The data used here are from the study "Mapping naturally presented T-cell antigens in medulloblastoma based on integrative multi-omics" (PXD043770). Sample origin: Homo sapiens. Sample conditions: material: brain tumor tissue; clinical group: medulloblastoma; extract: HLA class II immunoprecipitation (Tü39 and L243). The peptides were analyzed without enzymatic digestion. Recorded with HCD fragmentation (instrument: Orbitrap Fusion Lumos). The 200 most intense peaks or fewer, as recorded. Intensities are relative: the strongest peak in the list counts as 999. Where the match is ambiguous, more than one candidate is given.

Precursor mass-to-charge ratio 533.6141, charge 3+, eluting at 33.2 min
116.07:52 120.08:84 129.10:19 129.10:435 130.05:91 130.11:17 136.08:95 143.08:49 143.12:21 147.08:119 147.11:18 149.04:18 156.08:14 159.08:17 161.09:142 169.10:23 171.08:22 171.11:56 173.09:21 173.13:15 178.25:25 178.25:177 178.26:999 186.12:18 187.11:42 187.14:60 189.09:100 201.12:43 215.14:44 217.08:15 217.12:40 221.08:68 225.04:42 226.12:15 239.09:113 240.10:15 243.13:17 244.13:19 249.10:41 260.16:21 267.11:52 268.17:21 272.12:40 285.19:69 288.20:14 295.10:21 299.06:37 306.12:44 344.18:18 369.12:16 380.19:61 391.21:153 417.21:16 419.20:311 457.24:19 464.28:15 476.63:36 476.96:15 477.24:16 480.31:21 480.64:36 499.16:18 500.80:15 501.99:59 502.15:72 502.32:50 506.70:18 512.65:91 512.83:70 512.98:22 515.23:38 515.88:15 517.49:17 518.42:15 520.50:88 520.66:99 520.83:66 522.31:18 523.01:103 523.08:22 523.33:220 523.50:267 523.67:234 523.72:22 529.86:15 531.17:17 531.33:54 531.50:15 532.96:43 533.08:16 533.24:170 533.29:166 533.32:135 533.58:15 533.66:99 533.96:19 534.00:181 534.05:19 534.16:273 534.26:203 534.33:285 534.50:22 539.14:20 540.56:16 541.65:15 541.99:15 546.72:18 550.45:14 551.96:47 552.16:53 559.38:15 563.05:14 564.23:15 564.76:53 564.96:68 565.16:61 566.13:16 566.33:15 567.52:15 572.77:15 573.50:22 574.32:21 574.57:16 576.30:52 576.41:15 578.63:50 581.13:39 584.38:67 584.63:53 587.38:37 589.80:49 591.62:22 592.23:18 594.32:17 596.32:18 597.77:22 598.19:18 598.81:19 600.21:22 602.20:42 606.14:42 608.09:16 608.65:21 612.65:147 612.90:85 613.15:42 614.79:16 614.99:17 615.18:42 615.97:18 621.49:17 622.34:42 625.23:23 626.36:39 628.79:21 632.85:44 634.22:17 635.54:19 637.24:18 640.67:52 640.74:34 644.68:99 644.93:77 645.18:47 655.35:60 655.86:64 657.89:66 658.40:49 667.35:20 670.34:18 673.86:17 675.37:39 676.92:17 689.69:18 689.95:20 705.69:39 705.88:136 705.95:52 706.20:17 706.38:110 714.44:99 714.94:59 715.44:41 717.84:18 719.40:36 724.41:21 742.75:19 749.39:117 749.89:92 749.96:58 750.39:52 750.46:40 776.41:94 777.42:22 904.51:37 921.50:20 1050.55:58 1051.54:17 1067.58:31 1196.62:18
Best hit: TSTLEYKTTKADIQ [firm, 99%]
Modified residues: none; Molecular formula: C69H115N17O26; Bond coverage: 11 of 13; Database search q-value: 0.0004; Order taken from the database: K10-D12
Explained peaks: 161.09: a2, 705.88: y12++, 147.08: y1, 749.39: y13++, 706.38: y12++ isotope, 189.09: b2, 136.08: Imm-Y, 776.41: y7, 749.89: y13++ isotope, 130.05: y1-NH3, 655.86: y11++ isotope, 655.35: y11++, 1050.55: y9-NH3, 750.39: y13++ 2nd isotope, 589.80: y10-H2O++, 272.12: b3-H2O, 675.37: y6, 904.51: y8, 1067.58: y9, 777.42: y7 isotope, 171.08: b2-H2O, 574.32: y5, 260.16: y2, 598.81: y10++, 670.34: b12++, 1196.62: y10, 243.13: y2-NH3